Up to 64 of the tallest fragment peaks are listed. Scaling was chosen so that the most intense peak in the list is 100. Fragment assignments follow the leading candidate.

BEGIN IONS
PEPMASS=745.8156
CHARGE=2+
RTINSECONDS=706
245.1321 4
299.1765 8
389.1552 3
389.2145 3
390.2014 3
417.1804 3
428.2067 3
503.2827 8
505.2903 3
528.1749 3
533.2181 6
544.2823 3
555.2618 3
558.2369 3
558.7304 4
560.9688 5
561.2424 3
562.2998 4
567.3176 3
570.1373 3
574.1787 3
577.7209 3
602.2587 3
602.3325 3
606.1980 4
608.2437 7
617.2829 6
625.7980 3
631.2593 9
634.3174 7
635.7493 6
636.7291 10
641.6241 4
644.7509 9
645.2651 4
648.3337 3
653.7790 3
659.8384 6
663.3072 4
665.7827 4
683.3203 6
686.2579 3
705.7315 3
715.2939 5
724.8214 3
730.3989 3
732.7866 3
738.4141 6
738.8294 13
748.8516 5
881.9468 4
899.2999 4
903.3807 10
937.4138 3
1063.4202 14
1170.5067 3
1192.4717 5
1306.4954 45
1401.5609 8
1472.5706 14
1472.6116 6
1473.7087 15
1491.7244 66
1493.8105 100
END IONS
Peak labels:
503.2827 y5
634.3174 y6 +M
903.3807 y9 +N(-nh3)GD
1063.4202 y10 +C(cam)
1192.4717 y11 +E
1306.4954 y12 +N
299.1765 b3 +ALN
428.2067 b4 +E
644.7509 y12-H2O 2+
1401.5609 y13-H2O
Plausible peptides: {"ALNEC(cam)N(-nh3)GDMDAAVK": "35%"}

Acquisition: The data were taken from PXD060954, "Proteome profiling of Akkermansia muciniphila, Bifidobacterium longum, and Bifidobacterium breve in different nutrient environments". Species: Akkermansia muciniphila ATCC BAA-835. Recorded for this sample: strain: ATCC BAA-835; treatment: monoculture; medium: BHI base medium; material: cell pellet; time: 24 h. Protease used: trypsin. The data come from timsTOF Pro.